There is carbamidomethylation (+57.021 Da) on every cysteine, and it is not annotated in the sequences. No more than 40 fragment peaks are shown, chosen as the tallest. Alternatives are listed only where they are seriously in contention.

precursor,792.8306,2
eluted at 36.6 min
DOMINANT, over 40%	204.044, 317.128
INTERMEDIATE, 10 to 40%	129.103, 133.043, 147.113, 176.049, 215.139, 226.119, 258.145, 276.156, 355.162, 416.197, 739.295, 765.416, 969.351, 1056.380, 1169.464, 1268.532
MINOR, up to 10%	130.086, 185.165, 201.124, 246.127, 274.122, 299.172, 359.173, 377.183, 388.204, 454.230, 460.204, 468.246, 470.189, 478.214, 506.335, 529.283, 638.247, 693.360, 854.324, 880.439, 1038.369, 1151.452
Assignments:
147.113: y1 +K
276.156: y2 +E
478.214: y4 +SD
638.247: y5 +C
739.295: y6 +T
854.324: y7 +D
969.351: y8 +D
1056.380: y9 +S
1169.464: y10 +L
1268.532: y11 +V
204.044: b1 +(carb)-C
317.128: b2 +I
416.197: b3 +V
529.283: b4 +L
129.103: y1-H2O
130.086: y1-NH3
258.145: y2-H2O
460.204: y4-H2O
1038.369: y9-H2O
1151.452: y10-H2O
176.049: a1
388.204: a3
201.124: internal-LS
133.043: imm. C(cam)
Likeliest peptide: (carb)-CIVLSDDTCSDEK
Reliability: high, 99%
Alternative assignments: nothing close
Mods: carbamylation on the N-terminus | Formula: C61H101N17O28S2 | Protein: Transitional endoplasmic reticulum ATPase (VCP, P55072) | Measured neutral mass: 1583.647 Da

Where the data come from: Sample organism: Homo sapiens. Sample conditions: clinical group: histologically normal; time: adult; material: monocytes; extract: basic reversed-phase peptide fractionation; method: basic reversed-phase fractionation, LTQ Orbitrap Elite; fraction: 15. Spectra were acquired by HCD fragmentation.